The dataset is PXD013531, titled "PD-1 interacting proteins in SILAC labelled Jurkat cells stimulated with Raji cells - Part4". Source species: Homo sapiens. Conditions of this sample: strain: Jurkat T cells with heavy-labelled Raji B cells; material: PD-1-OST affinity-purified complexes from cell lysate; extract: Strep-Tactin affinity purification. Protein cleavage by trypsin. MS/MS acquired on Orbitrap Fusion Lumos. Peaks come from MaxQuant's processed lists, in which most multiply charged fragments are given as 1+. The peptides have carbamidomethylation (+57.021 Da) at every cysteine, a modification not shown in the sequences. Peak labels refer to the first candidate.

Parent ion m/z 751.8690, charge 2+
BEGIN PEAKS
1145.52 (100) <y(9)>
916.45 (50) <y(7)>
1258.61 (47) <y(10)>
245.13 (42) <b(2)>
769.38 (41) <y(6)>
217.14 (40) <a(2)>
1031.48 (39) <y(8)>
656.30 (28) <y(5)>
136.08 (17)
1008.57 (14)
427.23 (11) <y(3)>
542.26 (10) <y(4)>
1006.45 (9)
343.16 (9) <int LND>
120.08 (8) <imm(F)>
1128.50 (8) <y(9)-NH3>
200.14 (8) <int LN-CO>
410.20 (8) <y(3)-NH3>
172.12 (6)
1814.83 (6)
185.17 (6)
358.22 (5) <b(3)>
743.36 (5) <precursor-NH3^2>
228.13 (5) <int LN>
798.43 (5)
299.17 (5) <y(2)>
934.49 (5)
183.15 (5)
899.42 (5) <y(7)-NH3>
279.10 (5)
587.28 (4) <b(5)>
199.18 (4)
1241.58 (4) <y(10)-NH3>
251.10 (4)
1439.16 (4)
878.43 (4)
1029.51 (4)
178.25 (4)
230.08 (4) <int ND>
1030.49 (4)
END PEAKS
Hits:
1. MLLNDFLNDQNR(+10) (confident, 99%)
Modified residues: a heavy SILAC label on R12 | Formula: C57[13C]6H101N15[15N]4O21S | Calculated monoisotopic mass: 1501.7223 Da | Precursor error: +0.8 ppm | Matched intensity: 82% | From protein: Hydroxymethylglutaryl-CoA synthase, cytoplasmic (HMGCS1, Q01581) | Measured neutral mass: 1501.723 Da